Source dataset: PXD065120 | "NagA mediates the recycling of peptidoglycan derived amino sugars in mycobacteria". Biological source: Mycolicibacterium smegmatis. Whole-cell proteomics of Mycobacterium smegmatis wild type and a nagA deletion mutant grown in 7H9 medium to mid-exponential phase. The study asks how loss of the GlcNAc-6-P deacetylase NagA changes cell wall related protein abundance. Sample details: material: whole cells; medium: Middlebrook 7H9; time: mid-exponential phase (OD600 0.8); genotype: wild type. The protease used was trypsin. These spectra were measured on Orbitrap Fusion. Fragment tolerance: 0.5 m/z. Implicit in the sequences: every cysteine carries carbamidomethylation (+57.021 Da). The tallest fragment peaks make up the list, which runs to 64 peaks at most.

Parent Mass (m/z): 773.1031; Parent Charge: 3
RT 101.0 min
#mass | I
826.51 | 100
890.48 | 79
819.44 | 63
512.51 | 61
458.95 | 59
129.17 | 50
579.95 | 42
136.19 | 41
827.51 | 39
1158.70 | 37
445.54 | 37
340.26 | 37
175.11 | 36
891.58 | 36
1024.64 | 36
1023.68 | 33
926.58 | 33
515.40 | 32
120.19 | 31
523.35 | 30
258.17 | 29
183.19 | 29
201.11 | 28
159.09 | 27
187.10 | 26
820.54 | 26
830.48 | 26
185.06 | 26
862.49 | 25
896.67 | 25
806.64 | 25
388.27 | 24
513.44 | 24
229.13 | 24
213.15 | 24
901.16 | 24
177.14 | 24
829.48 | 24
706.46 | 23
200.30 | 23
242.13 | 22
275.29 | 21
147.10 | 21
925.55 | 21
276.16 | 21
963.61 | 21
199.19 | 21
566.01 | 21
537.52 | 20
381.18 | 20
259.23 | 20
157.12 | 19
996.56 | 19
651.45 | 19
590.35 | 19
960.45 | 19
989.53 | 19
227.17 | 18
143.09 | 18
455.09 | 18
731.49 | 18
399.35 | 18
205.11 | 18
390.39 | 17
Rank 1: AVAHLVDLPLEVAVPSLTVM(ox)AR - 0.90
Modified residues: oxidation on M20 | Chemical formula: C104H177N27O30S | Calculated mass: 2316.2875 Da | Bonds covered: 8 of 21 | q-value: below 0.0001 | From protein: Short-chain dehydrogenase/reductase SDR (MSMEG_2019, A0QTZ4) | Protein's organism: Mycolicibacterium smegmatis | Measured neutral mass: 2316.287 Da
Peak annotations:
- 143.09: a(2)
- 157.12: y(1)-H2O
- 175.11: y(1)
- 229.13: y(2)-NH3
- 242.13: b(3)
- 458.95: b(9)^2
- 515.40: b(10)^2
- 579.95: b(11)^2
- 706.46: y(6) or b(7)
- 806.64: y(15)^2 or b(16)^2
- 819.44: b(8)
- 820.54: b(8) iso1
- 890.48: y(8)
- 891.58: y(8) iso1
- 989.53: y(9)
- 1158.70: b(11)